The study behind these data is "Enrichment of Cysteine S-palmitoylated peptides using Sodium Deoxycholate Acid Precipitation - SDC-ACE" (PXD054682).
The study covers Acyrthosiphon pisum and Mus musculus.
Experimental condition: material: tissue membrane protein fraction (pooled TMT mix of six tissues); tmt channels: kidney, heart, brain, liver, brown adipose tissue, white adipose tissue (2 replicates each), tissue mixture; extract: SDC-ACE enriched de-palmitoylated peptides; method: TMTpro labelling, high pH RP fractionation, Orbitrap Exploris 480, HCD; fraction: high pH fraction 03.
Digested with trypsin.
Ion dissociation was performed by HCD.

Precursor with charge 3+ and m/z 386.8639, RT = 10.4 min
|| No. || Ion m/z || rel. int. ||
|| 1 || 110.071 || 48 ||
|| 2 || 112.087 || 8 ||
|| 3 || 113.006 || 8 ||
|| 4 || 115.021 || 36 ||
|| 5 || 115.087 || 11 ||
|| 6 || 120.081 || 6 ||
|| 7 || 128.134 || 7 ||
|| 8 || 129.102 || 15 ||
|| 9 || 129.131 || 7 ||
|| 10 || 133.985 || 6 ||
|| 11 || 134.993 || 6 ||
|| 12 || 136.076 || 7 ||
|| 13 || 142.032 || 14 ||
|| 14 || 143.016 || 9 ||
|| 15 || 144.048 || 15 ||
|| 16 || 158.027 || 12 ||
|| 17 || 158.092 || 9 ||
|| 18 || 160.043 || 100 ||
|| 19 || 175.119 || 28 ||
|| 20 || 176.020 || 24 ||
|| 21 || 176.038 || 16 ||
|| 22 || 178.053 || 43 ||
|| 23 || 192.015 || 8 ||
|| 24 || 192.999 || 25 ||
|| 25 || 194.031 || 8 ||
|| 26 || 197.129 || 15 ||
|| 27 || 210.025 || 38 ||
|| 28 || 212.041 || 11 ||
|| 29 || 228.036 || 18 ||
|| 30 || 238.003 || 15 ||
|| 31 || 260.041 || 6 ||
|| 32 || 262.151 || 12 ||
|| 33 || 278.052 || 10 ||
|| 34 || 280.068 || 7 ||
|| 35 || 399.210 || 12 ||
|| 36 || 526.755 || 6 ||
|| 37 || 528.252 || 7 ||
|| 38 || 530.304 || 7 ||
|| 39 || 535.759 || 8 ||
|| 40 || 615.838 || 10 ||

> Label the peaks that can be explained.
175.119 is y1 +R, 262.151 is y2 +S, 399.210 is y3 +H, 528.252 is y4 +E, 158.092 is y1-NH3, 535.759 is y8-NH3^2+, 110.071 is immonium H, 112.087 is immonium R-NH3, 120.081 is immonium F

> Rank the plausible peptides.
- AQRFQEHSR, 0.99

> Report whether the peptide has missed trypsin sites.
1, namely after R3.

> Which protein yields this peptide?
Propionyl-CoA carboxylase alpha chain, mitochondrial (Pcca, Q91ZA3, Mus musculus), residues 536 to 544.